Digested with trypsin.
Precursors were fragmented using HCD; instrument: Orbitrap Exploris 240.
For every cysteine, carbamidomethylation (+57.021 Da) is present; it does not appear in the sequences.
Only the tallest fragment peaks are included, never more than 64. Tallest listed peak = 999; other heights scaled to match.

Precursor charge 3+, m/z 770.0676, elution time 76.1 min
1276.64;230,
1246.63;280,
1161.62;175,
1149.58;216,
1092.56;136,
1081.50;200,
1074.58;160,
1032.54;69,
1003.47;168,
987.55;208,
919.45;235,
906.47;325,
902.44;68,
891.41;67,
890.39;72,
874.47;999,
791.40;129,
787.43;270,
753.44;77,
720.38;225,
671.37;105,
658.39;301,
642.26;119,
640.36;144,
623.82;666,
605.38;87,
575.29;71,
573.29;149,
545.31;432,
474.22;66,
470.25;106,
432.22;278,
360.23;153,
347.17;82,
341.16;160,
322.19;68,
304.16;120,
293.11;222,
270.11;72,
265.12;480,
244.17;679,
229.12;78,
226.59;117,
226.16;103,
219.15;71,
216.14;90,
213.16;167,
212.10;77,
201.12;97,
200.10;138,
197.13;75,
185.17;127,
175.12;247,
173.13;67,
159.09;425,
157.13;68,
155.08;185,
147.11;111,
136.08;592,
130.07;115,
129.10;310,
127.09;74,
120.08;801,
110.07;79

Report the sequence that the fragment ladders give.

Charge 3+ and m/z 770.0676 put the neutral mass of the precursor at 2307.181 Da.

y series read C-terminus first; origin at water plus a proton (19.018):
y1 175.12: +156.10 = R
y2 304.16: +129.04 = E
y3 432.22: +128.06 = Q
y4 545.31: +113.09 = L/I
y5 658.39: +113.08 = L/I
y6 787.43: +129.04 = E
y7 874.47: +87.04 = S
y8 987.55: +113.08 = L/I
y9 1074.58: +87.03 = S
y10 1161.62: +87.04 = S
y11 1276.64: +115.02 = D
From: last y ion; to: whole peptide (MH+); difference: 1031.55 = residues not identified by this step

We read the b series from the N-terminus, starting from a proton (1.007):
b2 216.14: +215.13 = tentatively K + S, order unknown
b4 474.22: +258.08 = possibly E + E
b5 573.29: +99.07 = V
b7 791.40: +218.11 = tentatively A + F, order unknown
b8 919.45: +128.05 = Q
b9 1032.54: +113.09 = L/I

The steps fix <215.13><258.08>V<218.11>QLDSSLSELLQER, where a mass stands for residues that they leave open. I and L are not distinguished.

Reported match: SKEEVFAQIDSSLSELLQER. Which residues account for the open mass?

215.13: SK, 215.127 by calculation
258.08: EE, 258.085 by calculation
218.11: FA, 218.106 by calculation
Total: 2307.159 Da calculated, 2307.181 Da from the precursor.

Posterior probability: 0.99
Peaks accounted for: F immonium at 120.08, y(1) at 175.12, b(2) at 216.14, y(2) at 304.16, internal FAQ at 347.17, y(3) at 432.22, b(4) at 474.22, y(4) at 545.31, b(5) at 573.29, y(5) at 658.39, y(6) at 787.43, b(7) at 791.40, y(7) at 874.47, b(8)-NH3 at 902.44, b(8) at 919.45, y(8) at 987.55, b(9) at 1032.54, y(9) at 1074.58, y(10) at 1161.62, y(11) at 1276.64
Probable second peptide in the scan: YEPGWWDTFLPK (2+), giving y(1) at 147.11, y(2) at 244.17, b(2) at 293.11, y(7) at 906.47, y(8) at 1092.56, y(9) at 1149.58, y(10) at 1246.63